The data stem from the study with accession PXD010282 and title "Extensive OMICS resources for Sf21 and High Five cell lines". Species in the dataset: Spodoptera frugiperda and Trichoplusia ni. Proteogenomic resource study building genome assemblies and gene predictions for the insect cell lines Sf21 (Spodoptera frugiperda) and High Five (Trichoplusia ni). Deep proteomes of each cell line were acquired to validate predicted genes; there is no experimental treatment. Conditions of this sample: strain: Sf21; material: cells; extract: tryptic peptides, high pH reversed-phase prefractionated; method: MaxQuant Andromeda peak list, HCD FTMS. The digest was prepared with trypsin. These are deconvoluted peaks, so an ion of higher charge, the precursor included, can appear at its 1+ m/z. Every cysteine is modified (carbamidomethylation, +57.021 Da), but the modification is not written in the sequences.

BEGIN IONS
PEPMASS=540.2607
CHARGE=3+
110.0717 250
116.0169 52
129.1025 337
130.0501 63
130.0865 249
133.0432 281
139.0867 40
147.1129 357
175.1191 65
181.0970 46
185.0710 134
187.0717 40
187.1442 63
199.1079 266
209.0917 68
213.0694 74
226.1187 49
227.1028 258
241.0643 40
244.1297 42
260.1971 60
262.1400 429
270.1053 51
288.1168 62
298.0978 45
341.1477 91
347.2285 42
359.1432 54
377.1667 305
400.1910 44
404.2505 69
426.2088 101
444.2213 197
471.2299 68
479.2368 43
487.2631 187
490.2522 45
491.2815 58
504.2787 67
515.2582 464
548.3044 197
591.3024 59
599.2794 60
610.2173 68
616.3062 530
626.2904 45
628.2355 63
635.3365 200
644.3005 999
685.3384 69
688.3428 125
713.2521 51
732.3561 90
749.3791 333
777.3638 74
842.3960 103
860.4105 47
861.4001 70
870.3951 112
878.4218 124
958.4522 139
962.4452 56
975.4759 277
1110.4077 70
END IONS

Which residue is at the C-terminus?
Lysine [K].

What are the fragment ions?
147.1129 -> y1 +K; 260.1971 -> y2 +L; 347.2285 -> y3 +S; 404.2505 -> y4 +G; 491.2815 -> y5 +S; 548.3044 -> y6 +G; 635.3365 -> y7 +S; 749.3791 -> y8 +N; 878.4218 -> y9 +E; 975.4759 -> y10 +P; 444.2213 -> b4; 515.2582 -> b5 +A; 644.3005 -> b6 +E; 870.3951 -> b8 +PE; 129.1025 -> y1-H2O; 130.0865 -> y1-NH3; 732.3561 -> y8-NH3; 860.4105 -> y9-H2O; 861.4001 -> y9-NH3; 958.4522 -> y10-NH3; 479.2368 -> y10-H2O++; 426.2088 -> b4-H2O; 626.2904 -> b6-H2O; 487.2631 -> a5; 616.3062 -> a6; 842.3960 -> a8; 187.0717 -> internal GE; 199.1079 -> internal EP-CO; 209.0917 -> internal EP-H2O; 227.1028 -> internal EP; 288.1168 -> internal GET; 341.1477 -> internal PEN

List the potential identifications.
{"RGETAEPENSGSGSLK": "99%"}

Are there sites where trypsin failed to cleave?
Yes, 1; the enzyme did not cut after R1.

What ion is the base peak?
It is b6 at m/z 644.3005: the first 6 residues (RGETAE), charge 1+.